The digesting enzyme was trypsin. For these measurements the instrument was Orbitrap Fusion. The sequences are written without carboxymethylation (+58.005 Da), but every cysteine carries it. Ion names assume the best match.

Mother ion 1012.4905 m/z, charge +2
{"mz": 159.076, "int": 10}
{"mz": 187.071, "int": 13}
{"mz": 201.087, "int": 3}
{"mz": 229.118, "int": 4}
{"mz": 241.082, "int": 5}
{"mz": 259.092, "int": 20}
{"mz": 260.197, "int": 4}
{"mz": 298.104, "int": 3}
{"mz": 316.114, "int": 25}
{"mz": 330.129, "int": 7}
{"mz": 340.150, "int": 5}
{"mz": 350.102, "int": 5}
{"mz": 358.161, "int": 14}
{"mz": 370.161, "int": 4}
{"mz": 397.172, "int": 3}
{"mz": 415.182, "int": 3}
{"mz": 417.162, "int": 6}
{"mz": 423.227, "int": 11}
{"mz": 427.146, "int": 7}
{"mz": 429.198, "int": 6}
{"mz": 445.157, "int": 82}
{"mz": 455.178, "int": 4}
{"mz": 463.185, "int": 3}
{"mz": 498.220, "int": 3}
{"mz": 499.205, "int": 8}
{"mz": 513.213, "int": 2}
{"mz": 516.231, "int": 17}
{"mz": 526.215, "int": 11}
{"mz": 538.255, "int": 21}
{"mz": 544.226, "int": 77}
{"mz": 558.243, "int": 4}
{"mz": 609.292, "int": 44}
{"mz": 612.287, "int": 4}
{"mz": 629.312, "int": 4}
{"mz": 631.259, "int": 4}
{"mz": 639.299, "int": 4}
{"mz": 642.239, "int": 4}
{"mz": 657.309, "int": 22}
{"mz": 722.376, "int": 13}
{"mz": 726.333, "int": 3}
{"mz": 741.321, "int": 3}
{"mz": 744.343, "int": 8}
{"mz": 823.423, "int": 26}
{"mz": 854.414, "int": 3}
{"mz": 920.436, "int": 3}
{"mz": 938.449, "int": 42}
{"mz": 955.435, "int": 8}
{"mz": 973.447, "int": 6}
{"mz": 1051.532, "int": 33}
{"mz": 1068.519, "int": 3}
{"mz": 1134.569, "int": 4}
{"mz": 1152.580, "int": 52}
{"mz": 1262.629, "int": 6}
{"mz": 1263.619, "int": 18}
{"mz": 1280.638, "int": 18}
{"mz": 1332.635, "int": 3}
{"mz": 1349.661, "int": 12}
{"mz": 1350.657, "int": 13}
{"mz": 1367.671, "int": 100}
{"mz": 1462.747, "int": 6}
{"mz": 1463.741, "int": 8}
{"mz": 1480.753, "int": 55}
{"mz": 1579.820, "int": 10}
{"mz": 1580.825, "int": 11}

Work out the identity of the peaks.
y2 = 260.197, y3 = 423.227, y4 = 538.255, y5 = 609.292, y6 = 722.376, y7 = 823.423, y8 = 938.449, y9 = 1051.532, y10 = 1152.580, y11 = 1280.638, y12 = 1367.671, y13 = 1480.753, y14 = 1579.820, b2 = 187.071, b3 = 316.114, b4 = 445.157, b5 = 544.226, b6 = 657.309, b7 = 744.343, b9 = 973.447, y8-H2O = 920.436, y10-H2O = 1134.569, y11-H2O = 1262.629, y11-NH3 = 1263.619, y12-H2O = 1349.661, y12-NH3 = 1350.657, y13-H2O = 1462.747, y13-NH3 = 1463.741, b3-H2O = 298.104, b4-H2O = 427.146, b5-H2O = 526.215, b6-H2O = 639.299, b7-H2O = 726.333, b9-H2O = 955.435, b10-H2O = 1068.519, a2 = 159.076, a4 = 417.162, a5 = 516.231, a6 = 629.312, int AE = 201.087, int EV = 229.118, int EE-H2O = 241.082, int EE = 259.092, int AEE = 330.129, int EEV-H2O = 340.150, int ADM[+31.9898] = 350.102, int EEV = 358.161, int AEEV = 429.198, int IADM[+31.9898] = 463.185, y14 M+1 = 1580.825

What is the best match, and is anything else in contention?
DAEEVISQTIDTIADM[+31.9898]IK
How sure: 90%

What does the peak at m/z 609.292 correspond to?
The peak at m/z 609.292 belongs to y5, i.e. the last 5 residues (ADMIK), charge 1+.

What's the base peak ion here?
m/z 1367.671 is y12: the last 12 residues (SQTIDTIADMIK), charge 1+.

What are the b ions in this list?
b2, b3, b4, b5, b6, b7 and b9.

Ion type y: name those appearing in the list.
y2, y3, y4, y5, y6, y7, y8, y9, y10, y11, y12, y13 and y14.